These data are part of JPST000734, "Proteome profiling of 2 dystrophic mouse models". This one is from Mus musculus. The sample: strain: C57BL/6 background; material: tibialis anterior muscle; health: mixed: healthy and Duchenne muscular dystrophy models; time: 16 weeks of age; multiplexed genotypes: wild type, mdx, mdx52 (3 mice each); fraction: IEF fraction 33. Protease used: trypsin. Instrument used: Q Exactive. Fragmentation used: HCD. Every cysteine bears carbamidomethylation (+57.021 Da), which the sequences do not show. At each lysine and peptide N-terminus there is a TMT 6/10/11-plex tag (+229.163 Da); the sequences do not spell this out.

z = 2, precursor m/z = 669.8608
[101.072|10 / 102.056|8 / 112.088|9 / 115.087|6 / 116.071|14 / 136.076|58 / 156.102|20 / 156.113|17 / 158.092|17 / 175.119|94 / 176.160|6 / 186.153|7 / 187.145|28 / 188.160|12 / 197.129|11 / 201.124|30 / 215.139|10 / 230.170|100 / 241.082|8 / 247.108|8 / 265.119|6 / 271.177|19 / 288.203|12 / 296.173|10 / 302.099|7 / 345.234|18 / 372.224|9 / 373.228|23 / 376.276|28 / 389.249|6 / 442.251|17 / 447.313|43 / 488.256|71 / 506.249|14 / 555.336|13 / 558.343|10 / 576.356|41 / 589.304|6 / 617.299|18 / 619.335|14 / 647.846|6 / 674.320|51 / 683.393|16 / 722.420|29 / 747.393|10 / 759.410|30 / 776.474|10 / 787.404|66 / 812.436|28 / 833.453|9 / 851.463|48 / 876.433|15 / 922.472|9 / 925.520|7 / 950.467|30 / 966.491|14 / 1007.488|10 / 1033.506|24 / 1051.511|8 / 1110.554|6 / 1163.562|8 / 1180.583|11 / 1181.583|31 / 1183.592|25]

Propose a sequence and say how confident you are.
E[+14.0157]DEGLYTIR (prob. 0.90)

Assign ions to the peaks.
* 102.056 = Imm-E
* 112.088 = Imm-R-NH3
* 136.076 = Imm-Y
* 158.092 = y1-NH3+
* 175.119 = y1+
* 187.145 = internal TI-CO
* 197.129 = internal TI-H2O
* 215.139 = internal TI
* 230.170 = tag ion
* 247.108 = internal YT-H2O
* 265.119 = internal YT
* 271.177 = y2-NH3+
* 288.203 = y2+
* 302.099 = internal DEG
* 345.234 = a1+
* 372.224 = y3-NH3+
* 373.228 = b1+
* 389.249 = y3+
* 488.256 = b2+
* 589.304 = a3+
* 617.299 = b3+
* 674.320 = b4+
* 722.420 = y6+
* 759.410 = a5+
* 787.404 = b5+
* 833.453 = y7-H2O+
* 851.463 = y7+
* 922.472 = a6+
* 950.467 = b6+
* 966.491 = y8+
* 1033.506 = b7-H2O+
* 1051.511 = b7+

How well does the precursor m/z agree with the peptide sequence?
From the calculated m/z, 669.8588, an error of +3.0 ppm follows.

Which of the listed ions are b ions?
b1, b2, b3, b4, b5, b6 and b7.

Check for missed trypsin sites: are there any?
No, none.

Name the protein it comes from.
Myomesin-1 (Myom1, Q62234), residues 455 to 463.